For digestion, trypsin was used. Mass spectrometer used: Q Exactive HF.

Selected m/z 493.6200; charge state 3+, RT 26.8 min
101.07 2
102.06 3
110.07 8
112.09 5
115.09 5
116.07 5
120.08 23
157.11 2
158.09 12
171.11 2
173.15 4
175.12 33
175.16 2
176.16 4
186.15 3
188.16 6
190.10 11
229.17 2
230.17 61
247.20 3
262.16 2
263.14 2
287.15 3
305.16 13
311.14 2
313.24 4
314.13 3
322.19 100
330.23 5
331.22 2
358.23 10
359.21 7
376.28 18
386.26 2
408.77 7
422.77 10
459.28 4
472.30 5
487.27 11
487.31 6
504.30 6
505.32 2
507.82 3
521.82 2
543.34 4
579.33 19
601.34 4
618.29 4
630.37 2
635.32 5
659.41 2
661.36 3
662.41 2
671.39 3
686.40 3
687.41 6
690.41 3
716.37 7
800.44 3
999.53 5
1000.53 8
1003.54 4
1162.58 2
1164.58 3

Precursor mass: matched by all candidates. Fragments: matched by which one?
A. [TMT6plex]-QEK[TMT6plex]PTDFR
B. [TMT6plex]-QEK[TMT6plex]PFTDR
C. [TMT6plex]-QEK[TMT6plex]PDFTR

The answer is [TMT6plex]-QEK[TMT6plex]PTDFR, option A.

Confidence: 0.99
Annotated peaks:
101.07  immonium Q
102.06  immonium E
112.09  immonium R-NH3
120.08  immonium F
157.11  y1-H2O
158.09  y1-NH3
175.12  y1
230.17  tag ion
305.16  y2-NH3
314.13  int PTD
322.19  y2
330.23  a1
358.23  b1
422.77  b3++
459.28  a2
487.27  b2
487.31  int EK[TMT6plex]
521.82  b5++
579.33  b6++
618.29  y5-NH3
635.32  y5
671.39  int K[TMT6plex]PTD